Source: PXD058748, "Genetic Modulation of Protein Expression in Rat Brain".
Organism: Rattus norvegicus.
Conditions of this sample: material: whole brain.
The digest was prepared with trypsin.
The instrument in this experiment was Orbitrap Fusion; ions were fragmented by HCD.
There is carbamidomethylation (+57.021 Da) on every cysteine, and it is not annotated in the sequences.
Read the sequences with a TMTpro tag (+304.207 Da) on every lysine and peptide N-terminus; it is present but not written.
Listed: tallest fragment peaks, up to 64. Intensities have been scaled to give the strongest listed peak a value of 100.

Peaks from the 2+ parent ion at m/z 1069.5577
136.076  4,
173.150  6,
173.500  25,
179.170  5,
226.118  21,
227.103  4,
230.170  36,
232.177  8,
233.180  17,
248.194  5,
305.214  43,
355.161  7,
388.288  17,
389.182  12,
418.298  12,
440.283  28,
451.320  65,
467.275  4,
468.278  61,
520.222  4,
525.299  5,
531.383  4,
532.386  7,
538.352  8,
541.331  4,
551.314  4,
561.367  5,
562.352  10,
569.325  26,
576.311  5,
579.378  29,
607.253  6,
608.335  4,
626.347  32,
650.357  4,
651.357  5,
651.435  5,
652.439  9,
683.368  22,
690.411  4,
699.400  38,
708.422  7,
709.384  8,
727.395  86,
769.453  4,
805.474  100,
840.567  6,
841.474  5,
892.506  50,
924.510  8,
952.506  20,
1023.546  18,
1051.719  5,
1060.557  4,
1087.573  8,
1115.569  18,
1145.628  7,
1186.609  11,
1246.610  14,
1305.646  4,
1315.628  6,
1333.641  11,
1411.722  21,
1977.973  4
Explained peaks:
136.08	imm(Y)
226.12	int PQ
227.10	int PE
305.21	tag ion
355.16	int PEQ
389.18	int PQY
440.28	a1
451.32	y1
468.28	b1
520.22	int PQYM
541.33	a2
551.31	b2-18
561.37	y2-18
562.35	y2-17
569.33	b2
579.38	y2
607.25	int PQYMS
608.34	b3-18
626.35	b3
690.41	y3-18
699.40	a4
708.42	y3
709.38	b4-18
727.40	b4
805.47	y4
892.51	y5
924.51	a6
952.51	b6
1023.55	y6
1060.56	precursor-18^2
1087.57	a7
1115.57	b7
1186.61	y7
1246.61	b8
1305.65	a9
1315.63	b9-18
1333.64	b9
1411.72	y9
Match: YTGTPQYMSPEQK - near certain
Monoisotopic mass: 2137.1011 Da | Intensity explained: 77% | Backbone bonds with an ion: 11 of 12 | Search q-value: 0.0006 | Measured neutral mass: 2137.101 Da